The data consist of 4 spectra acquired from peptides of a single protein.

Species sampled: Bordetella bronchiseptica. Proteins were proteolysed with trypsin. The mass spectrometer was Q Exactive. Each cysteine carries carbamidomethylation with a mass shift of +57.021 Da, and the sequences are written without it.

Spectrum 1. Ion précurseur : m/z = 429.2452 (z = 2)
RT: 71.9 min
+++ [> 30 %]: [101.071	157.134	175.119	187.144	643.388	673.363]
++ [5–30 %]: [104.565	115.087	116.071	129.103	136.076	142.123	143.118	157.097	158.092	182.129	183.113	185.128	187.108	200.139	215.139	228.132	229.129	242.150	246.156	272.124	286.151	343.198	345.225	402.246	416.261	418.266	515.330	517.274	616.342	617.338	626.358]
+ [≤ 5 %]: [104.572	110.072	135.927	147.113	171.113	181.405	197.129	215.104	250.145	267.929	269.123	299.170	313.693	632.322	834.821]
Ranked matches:
1. ALGVDVQR [almost certain]
Annotation: imm(Q) = 101.071, internal GV-CO = 129.103, internal LG-CO = 143.118, internal GV = 157.097, a2 = 157.134, y1-NH3 = 158.092, internal LG = 171.113, y1 = 175.119, b2 = 185.128, internal VD-CO = 187.108, internal VQ-CO = 200.139, internal VD = 215.104, internal VQ = 228.132, b3 = 242.150, internal GVD = 272.124, y2-NH3 = 286.151, y3 = 402.246, y4 = 517.274, y5 = 616.342, y6 = 673.363
Probably mixed in: TIQVAVAR (2+), giving b2 = 215.139, y2 = 246.156, b3 = 343.198, y3 = 345.225, y4 = 416.261, y5 = 515.330, y6 = 643.388

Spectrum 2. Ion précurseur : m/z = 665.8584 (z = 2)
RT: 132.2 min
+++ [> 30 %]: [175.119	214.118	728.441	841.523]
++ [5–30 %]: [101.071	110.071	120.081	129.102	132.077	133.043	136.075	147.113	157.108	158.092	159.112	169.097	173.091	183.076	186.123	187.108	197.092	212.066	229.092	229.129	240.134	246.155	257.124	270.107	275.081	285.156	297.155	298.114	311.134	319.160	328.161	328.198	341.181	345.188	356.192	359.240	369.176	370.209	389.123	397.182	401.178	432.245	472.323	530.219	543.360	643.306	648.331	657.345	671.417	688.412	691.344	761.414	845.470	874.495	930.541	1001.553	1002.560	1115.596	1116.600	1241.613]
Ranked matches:
1. REDEIPFVVAR [almost certain]
Annotation: imm(F) = 120.081, y1-H2O = 157.108, y1-NH3 = 158.092, y1 = 175.119, y2-NH3 = 229.129, y2 = 246.155, y3-NH3 = 328.198, b3 = 401.178, b4 = 530.219, b5 = 643.306, parent-NH3²⁺ = 657.345, y6 = 688.412, y8 = 930.541
Probably mixed in: VNNCIGQALLAR (2+), giving b2 = 214.118, b3 = 328.161, y3 = 359.240, y4 = 472.323, y5 = 543.360, y6 = 671.417, y7 = 728.441, y8 = 841.523, y9 = 1001.553, y10 = 1115.596

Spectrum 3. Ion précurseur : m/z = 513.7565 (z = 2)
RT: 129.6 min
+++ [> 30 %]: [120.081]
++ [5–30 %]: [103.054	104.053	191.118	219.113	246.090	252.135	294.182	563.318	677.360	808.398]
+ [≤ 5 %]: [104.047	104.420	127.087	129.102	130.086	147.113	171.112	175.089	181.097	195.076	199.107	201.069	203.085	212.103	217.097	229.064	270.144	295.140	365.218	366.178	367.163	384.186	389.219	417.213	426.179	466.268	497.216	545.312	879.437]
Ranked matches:
1. FAMNPTAFK [almost certain]
Annotation: imm(M) = 104.053, imm(F) = 120.081, y1-H2O = 129.102, y1-NH3 = 130.086, y1 = 147.113, internal PT-CO = 171.112, internal AM-CO = 175.089, internal PT-H2O = 181.097, a2 = 191.118, internal PT = 199.107, internal AM = 203.085, internal NP = 212.103, b2 = 219.113, internal MN = 246.090, internal PTA-H2O = 252.135, internal PTA = 270.144, y2 = 294.182, y3 = 365.218, internal NPTA = 384.186, internal PTAF = 417.213, y4 = 466.268, y5-H2O = 545.312, y5 = 563.318, y6 = 677.360, y7 = 808.398, y8 = 879.437

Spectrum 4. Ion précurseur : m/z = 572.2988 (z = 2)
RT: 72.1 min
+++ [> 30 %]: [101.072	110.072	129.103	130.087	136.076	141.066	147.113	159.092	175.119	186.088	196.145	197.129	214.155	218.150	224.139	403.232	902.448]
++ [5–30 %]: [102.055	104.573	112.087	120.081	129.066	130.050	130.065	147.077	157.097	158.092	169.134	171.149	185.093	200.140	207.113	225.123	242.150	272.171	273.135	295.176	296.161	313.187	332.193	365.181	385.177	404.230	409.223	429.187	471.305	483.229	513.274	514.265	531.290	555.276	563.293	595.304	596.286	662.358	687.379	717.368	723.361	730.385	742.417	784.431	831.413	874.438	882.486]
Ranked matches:
1. QLANWQANAK [almost certain]
Annotation: a1 = 101.072, y1-H2O = 129.103, y1-NH3 = 130.087, y1 = 147.113, internal AN-CO = 158.092, imm(W) = 159.092, internal AN = 186.088, y2-H2O = 200.140, a2 = 214.155, y2 = 218.150, b2-H2O = 224.139, b2-NH3 = 225.123, b2 = 242.150, b3-H2O = 295.176, b3-NH3 = 296.161, b3 = 313.187, y3 = 332.193, y4 = 403.232, b4-H2O = 409.223, internal NWQ = 429.187, y5-NH3 = 514.265, y5 = 531.290, parent-H2O²⁺ = 563.293, b5-H2O = 595.304, b5-NH3 = 596.286, y6 = 717.368, b6-H2O = 723.361, y7 = 831.413, y8 = 902.448

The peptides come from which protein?
Aconitate hydratase (acnA_2, A0ABR4RDX1).

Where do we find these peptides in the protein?
ALGVDVQR (30-37), QLANWQANAK (65-74), REDEIPFVVAR (75-85), FAMNPTAFK (601-609).

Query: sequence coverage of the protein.
The peptides cover 38 of the 901 residues, i.e. 4%.